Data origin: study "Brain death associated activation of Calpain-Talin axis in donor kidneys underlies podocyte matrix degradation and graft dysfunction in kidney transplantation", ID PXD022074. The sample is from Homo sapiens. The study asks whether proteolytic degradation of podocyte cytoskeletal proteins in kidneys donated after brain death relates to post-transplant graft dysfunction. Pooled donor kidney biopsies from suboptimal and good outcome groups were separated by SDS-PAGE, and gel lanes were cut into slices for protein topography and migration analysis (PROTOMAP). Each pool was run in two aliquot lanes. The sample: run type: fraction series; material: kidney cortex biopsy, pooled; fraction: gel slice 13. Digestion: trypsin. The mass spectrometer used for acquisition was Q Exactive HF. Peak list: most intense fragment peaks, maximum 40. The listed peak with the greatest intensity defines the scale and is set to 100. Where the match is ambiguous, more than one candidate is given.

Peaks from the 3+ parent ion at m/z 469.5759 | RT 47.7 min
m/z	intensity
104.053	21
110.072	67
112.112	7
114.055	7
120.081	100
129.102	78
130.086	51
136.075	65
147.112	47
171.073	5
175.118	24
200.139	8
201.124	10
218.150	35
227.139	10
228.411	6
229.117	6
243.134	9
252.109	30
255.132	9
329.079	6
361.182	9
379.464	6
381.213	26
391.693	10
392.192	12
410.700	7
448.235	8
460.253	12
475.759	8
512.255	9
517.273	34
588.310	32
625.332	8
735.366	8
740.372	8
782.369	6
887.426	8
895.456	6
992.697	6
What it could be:
* [Delta:H(2)C(2)]-LDHKFDLMYAK, 0.85
Precursor error: -0.4 ppm
Matched intensity: 75%
Residues whose order the peaks leave open: L1-D2
Annotation:
120.081 imm. F
129.102 y1-18
110.072 imm. H
136.075 imm. Y
130.086 y1-17
147.112 y1
218.150 y2
381.213 y3
104.053 imm. M
392.192 b3
227.139 a2
201.124 y2-17
391.693 b6(2+)
255.132 b2
512.255 y4
448.235 b7(2+)
887.426 y7
200.139 y2-18
740.372 y6
625.332 y5
112.112 a1
895.456 b7
782.369 b6
229.117 internal-DL